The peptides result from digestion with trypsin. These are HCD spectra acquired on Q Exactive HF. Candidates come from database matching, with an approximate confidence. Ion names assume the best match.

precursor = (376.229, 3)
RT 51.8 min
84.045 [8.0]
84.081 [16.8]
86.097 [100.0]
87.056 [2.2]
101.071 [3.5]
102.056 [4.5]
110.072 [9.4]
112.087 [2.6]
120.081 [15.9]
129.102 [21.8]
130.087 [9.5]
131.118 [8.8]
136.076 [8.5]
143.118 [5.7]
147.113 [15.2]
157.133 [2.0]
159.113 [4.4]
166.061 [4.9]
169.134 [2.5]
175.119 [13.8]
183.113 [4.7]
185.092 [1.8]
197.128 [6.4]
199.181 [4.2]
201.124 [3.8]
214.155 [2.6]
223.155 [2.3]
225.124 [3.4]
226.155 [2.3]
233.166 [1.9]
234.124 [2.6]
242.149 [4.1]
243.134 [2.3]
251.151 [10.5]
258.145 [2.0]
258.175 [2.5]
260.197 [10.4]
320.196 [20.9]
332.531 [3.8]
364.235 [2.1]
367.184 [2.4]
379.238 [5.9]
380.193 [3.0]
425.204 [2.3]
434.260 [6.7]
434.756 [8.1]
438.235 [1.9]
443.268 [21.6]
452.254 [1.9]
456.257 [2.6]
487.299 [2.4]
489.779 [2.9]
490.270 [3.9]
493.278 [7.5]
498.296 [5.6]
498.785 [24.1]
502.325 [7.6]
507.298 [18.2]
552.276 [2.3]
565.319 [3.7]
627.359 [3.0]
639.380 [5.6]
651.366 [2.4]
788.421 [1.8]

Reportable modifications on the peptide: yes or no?
No modifications to list.

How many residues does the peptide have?
The peptide has 9 residues.

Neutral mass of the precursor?
Neutral mass = 3 × (m/z − 1.00728) = 1125.665 Da.

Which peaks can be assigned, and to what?
175.119 [y(1) +R]; 258.175 [y(4)++ +ALR]; 379.238 [y(6)++ +LE]; 443.268 [y(7)++ +Q]; 507.298 [y(8)++ +Q]; 242.149 [b(2) +LQ]; 627.359 [y(5)-NH3]; 434.260 [y(7)-H2O++]; 434.756 [y(7)-NH3++]; 498.296 [y(8)-H2O++]; 498.785 [y(8)-NH3++]; 225.124 [b(2)-NH3]; 214.155 [a(2)]; 243.134 [int(LE)]; 84.045 [imm E-H2O]; 86.097 [imm L/I]; 101.071 [imm Q]; 102.056 [imm E]; 112.087 [imm R-NH3]

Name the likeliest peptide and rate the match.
{"LQQLEALRR": "99%"}

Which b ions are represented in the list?
b2.